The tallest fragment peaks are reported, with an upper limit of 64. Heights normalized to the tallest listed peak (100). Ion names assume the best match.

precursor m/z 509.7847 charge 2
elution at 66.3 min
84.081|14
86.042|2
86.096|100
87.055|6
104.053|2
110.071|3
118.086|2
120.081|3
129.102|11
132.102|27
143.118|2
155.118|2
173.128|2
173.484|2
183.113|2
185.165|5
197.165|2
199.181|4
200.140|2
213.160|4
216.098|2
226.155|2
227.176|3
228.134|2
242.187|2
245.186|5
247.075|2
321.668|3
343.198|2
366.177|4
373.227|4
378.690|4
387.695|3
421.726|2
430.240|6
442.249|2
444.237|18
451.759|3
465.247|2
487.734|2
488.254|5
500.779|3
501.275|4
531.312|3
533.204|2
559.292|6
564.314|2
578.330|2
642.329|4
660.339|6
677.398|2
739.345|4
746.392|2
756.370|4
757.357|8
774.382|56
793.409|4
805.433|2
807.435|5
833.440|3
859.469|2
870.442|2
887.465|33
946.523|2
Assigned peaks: immonium L/I 86.096; b7 774.382; b8 887.465; y1 132.102; b8²⁺ 444.237; immonium K-NH3 84.081; b7-NH3 757.357; b5 559.292; immonium N 87.055; b6 660.339; y2 245.186; b4 488.254; b6-H2O 642.329; b3 373.227; prec-NH3²⁺ 501.275; b7-H2O²⁺ 378.690; b7-H2O 756.370; y5 531.312; y2-H2O 227.176; b7²⁺ 387.695; b6-H2O²⁺ 321.668; prec-H2O²⁺ 500.779; MD internal 247.075; NI-CO internal 200.140; immonium M 104.053; NI internal 228.134; a8 859.469; b8-NH3 870.442; TN internal 216.098; b2 242.187; a7 746.392
Interpretation: KIMDATNIL
Chance of being right: 99%
Runners-up: none in contention
PTMs: none
Molecular formula: C44H79N11O14S
Calculated mass: 1017.5529 Da
Precursor mass error: +1.9 ppm
Intensity explained: 77%
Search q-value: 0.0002
Organism: Homo sapiens
Order taken from the database: K1-I2

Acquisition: Taxonomy: Homo sapiens. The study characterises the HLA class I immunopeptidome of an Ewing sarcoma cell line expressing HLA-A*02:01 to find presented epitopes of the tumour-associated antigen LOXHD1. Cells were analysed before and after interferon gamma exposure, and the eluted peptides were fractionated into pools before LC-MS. Sample details: run type: fraction series; strain: SK-N-MC expressing HLA-A*02:01; material: cells; health: Ewing sarcoma; treatment: interferon gamma; dose: 100 IU/mL; time: 24 h; extract: HLA class I peptides (bb7.2 immunoprecipitation); fraction: 1. Prep note: protease digestion skipped. Precursors were fragmented using HCD; instrument: Orbitrap Fusion.